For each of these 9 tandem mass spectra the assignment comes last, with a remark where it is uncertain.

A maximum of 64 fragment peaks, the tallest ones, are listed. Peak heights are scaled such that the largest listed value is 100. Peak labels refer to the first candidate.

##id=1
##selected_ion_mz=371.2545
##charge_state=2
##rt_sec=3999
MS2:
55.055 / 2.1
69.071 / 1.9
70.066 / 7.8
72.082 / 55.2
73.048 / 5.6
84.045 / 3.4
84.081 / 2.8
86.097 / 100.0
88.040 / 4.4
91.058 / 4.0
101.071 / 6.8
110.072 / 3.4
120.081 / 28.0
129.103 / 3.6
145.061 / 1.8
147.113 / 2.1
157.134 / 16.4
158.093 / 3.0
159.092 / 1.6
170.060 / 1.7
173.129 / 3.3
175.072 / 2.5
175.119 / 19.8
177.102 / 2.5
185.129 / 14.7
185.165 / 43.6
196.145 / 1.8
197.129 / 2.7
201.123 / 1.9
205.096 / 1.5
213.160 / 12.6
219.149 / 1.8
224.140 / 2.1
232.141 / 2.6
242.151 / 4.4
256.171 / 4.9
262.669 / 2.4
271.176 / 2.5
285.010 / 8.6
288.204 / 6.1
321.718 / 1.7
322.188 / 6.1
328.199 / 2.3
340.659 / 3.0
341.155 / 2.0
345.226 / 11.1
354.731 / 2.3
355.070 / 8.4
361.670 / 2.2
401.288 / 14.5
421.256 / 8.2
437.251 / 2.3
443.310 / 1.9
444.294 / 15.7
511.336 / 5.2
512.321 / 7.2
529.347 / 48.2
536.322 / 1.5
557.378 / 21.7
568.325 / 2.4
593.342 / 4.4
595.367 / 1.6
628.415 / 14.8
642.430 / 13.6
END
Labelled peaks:
175.119 y1 +R
232.141 y2 +G
345.226 y3 +L
444.294 y4 +V
557.378 y5 +I
628.415 y6 +A
185.129 b2 +IA
158.093 y1-NH3
328.199 y3-NH3
157.134 a2
185.165 internal-IV-CO
213.160 internal-IV
72.082 imm V
86.097 imm L/I
Call: IAIVLGR (prob. 0.95)
Calculated mass: 740.4909 Da | Cleavages seen: 6 of 6 | Neutral mass: 740.494 Da

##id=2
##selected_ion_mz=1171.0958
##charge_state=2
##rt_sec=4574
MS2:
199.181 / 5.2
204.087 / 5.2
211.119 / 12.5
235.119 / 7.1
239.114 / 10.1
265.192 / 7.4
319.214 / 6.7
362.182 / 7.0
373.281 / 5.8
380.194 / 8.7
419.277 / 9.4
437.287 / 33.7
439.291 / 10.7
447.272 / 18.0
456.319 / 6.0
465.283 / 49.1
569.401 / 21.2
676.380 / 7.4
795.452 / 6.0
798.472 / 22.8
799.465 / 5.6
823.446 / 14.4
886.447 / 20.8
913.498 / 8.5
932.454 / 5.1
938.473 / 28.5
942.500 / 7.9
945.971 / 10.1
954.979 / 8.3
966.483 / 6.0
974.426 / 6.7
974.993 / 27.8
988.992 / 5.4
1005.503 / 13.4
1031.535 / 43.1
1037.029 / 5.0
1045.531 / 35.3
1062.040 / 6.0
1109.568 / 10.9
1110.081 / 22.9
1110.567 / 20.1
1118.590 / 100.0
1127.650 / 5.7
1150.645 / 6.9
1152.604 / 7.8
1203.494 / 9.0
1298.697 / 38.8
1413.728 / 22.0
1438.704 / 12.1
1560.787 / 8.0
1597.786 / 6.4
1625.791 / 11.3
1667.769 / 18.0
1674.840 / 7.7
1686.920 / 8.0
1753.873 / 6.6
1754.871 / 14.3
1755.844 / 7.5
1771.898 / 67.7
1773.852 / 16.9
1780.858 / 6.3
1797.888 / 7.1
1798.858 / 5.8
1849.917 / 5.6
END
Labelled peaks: no assignments
Call: no reliable match
Neutral mass: 2340.177 Da

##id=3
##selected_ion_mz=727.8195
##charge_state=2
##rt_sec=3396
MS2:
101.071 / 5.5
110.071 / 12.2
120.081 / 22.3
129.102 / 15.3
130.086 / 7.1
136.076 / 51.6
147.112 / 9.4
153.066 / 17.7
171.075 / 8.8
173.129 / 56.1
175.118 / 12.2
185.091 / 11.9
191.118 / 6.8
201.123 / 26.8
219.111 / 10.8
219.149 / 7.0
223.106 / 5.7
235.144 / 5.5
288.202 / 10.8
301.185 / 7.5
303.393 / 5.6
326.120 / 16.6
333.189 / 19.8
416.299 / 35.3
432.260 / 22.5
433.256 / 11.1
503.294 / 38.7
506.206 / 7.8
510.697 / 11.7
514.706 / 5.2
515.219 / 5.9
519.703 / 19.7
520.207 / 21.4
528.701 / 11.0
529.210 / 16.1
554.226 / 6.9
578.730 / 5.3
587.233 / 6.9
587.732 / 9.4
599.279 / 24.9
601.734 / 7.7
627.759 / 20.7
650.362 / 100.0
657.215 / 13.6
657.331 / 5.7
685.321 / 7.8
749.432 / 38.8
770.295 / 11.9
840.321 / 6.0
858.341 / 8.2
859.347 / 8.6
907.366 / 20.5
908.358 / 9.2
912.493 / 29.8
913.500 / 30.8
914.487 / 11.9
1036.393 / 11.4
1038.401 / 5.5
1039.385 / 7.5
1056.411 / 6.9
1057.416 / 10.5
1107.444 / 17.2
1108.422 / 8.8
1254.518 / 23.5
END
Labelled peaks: no assignments
Call: no confident match
Neutral mass: 1453.624 Da

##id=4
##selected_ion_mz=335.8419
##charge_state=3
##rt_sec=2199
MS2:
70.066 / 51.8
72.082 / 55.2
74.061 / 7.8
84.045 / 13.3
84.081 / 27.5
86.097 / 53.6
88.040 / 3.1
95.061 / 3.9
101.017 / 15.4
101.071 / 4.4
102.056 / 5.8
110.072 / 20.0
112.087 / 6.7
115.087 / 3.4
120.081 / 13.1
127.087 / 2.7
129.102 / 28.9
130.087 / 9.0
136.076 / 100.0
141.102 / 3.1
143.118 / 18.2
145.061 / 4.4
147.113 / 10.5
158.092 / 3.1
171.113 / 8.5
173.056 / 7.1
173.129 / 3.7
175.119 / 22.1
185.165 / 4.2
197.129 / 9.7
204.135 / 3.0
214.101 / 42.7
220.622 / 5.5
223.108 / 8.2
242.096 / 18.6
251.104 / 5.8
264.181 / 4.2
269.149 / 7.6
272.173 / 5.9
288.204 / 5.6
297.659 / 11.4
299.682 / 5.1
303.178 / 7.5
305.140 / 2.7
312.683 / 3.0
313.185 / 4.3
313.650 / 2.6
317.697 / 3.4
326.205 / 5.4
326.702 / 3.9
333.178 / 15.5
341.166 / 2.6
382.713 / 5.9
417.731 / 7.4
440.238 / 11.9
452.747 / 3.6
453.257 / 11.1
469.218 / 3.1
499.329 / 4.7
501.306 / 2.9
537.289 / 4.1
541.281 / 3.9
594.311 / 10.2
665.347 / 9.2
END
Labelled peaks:
175.119 y1 +R
303.178 y2 +Q
440.238 y3 +H
220.622 y3++
541.281 y4 +T
251.104 b2 +SY
158.092 y1-NH3
223.108 a2
74.061 imm T
84.045 imm Q-NH3
86.097 imm L/I
101.071 imm Q
110.072 imm H
112.087 imm R-NH3
136.076 imm Y
Call: SYLTTHQR (prob. 0.45)
Neutral mass: 1004.504 Da

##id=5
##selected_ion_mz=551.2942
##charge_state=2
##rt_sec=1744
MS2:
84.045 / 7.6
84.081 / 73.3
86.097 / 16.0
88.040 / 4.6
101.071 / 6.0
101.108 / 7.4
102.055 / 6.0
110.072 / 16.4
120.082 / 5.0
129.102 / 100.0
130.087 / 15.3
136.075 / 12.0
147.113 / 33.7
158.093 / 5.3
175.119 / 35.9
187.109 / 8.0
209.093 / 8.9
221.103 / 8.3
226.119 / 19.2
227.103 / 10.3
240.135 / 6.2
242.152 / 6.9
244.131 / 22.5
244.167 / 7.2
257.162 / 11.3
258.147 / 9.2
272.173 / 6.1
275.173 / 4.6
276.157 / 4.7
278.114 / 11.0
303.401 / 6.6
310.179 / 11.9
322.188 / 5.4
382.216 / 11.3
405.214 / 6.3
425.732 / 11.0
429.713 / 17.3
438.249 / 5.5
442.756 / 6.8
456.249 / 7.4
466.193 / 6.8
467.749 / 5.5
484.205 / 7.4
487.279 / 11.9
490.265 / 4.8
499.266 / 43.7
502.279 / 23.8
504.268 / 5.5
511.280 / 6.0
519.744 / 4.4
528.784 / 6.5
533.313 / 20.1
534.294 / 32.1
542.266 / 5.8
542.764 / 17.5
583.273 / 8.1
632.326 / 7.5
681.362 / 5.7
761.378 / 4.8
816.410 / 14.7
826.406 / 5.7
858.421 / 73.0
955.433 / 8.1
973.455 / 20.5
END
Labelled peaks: no assignments
Call: unidentified
Neutral mass: 1100.574 Da

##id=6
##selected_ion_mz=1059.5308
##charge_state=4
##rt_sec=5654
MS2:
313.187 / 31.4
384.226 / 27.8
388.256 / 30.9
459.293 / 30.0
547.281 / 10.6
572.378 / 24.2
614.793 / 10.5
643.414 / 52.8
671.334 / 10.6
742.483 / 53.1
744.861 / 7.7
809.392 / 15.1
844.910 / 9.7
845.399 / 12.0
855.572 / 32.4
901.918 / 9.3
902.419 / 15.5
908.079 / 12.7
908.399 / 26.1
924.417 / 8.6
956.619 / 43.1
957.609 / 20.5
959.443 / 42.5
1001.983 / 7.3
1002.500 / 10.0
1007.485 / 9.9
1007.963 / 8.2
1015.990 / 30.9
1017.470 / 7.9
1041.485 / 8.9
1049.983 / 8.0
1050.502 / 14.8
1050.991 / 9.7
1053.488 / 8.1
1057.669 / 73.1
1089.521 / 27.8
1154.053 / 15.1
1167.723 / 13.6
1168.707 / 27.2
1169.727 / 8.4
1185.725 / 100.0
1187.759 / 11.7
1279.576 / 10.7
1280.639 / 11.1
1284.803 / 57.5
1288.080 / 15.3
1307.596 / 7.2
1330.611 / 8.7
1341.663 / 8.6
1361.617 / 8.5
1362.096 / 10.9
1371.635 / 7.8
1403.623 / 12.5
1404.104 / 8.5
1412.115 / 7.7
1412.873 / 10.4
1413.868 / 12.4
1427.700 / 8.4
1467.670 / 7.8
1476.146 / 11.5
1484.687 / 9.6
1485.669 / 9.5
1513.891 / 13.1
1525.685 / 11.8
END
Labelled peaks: no assignments
Call: no confident match
Neutral mass: 4234.094 Da

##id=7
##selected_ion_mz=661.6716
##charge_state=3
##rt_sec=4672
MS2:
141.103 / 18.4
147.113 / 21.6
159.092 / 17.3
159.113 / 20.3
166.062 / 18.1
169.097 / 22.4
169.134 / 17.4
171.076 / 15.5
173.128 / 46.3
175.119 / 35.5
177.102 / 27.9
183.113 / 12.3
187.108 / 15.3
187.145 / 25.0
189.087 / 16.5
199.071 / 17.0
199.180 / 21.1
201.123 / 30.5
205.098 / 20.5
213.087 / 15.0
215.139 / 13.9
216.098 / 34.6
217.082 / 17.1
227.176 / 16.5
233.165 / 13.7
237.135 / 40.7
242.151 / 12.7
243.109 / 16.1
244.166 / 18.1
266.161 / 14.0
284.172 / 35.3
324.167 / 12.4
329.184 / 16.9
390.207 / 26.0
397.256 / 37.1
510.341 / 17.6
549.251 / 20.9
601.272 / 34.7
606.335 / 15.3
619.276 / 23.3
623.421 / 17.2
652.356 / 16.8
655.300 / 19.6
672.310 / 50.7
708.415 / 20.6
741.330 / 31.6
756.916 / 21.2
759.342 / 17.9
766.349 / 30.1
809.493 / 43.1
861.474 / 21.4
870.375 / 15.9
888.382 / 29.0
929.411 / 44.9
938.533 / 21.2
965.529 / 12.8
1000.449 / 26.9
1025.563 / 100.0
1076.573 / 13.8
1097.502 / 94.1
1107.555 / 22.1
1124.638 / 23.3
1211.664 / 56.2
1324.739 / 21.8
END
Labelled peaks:
175.119 y1 +R
390.207 y3 +SQ
619.276 y5 +ND
766.349 y6 +F
929.411 y7 +Y
1000.449 y8 +A
1097.502 y9 +P
549.251 y9++
201.123 b2 +TV
601.272 y5-H2O
183.113 b2-H2O
965.529 b10-NH3
173.128 a2
Call: TVTNAVVTVPAYFNDSQR via the M+1 peak (prob. 0.90)
Calculated mass: 1980.9905 Da | Cleavages seen: 8 of 17 | Neutral mass: 1981.993 Da (M+1 peak)

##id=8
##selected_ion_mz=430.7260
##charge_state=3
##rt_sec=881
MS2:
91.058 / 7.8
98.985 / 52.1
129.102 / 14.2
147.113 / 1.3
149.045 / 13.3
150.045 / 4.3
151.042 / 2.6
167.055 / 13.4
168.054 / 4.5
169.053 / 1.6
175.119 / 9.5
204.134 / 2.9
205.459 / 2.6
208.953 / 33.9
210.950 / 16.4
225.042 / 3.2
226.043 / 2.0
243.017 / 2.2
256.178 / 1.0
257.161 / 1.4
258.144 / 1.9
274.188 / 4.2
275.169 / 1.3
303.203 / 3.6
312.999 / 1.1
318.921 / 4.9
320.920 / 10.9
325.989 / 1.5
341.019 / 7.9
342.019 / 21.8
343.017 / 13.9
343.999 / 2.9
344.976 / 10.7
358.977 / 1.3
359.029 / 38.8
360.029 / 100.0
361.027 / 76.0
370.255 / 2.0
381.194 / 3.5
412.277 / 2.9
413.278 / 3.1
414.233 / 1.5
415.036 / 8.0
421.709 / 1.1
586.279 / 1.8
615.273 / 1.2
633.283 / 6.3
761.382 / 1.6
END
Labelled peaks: no assignments
Call: unassigned
Neutral mass: 1289.156 Da

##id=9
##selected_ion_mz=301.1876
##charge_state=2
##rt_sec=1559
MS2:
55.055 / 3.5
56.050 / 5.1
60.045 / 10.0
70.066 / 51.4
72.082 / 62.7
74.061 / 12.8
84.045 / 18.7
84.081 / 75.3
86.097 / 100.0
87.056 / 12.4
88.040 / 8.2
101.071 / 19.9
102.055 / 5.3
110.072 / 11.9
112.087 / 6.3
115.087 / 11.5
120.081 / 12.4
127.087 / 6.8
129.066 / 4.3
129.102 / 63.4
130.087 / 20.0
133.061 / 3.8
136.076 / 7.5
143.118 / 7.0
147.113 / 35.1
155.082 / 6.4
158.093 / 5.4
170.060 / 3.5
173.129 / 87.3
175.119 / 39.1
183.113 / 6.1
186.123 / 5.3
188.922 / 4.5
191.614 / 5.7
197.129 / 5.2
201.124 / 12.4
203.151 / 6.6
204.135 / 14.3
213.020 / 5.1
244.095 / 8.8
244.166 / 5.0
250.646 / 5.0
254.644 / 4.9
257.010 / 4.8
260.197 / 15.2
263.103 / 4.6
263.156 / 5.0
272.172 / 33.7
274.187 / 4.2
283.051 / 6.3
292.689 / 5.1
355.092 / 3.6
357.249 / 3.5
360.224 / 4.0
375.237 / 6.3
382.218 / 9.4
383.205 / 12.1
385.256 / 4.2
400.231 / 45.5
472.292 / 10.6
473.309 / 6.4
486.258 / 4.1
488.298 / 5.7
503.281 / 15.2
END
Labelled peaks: no assignments
Call: unidentified
Neutral mass: 600.361 Da

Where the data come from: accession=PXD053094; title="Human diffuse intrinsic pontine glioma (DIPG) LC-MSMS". organism=Homo sapiens. Sample details: material: anti-Flag immunoprecipitate from whole-cell lysate; extract: Flag affinity pull-down, SDS-PAGE gel bands. The proteins had been digested by trypsin. Note that the data were acquired on Q Exactive HF with HCD fragmentation.